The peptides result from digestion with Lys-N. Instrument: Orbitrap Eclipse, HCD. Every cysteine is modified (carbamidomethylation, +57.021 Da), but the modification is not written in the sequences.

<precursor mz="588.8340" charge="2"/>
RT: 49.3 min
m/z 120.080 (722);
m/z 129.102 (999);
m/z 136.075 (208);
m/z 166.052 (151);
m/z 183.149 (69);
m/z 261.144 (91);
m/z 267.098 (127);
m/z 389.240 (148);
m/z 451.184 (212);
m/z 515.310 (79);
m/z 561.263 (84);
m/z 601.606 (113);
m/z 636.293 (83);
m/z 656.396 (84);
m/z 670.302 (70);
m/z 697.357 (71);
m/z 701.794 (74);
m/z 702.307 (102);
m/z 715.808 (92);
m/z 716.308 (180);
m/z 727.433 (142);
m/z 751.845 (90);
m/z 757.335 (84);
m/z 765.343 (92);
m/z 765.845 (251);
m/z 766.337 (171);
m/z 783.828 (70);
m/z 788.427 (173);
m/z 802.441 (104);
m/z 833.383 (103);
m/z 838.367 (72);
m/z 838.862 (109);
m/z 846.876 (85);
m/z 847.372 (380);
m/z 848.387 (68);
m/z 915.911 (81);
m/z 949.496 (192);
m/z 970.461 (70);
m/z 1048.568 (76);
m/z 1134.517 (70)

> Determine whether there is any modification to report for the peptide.
No, none to report.

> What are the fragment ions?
[(120.080, "imm F"), (261.144, "y2"), (389.240, "y3"), (515.310, "b9 2+"), (788.427, "b7"), (802.441, "y7"), (949.496, "y8"), (1048.568, "y9")]

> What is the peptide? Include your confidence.
KVFGNEIKLE, probability 0.99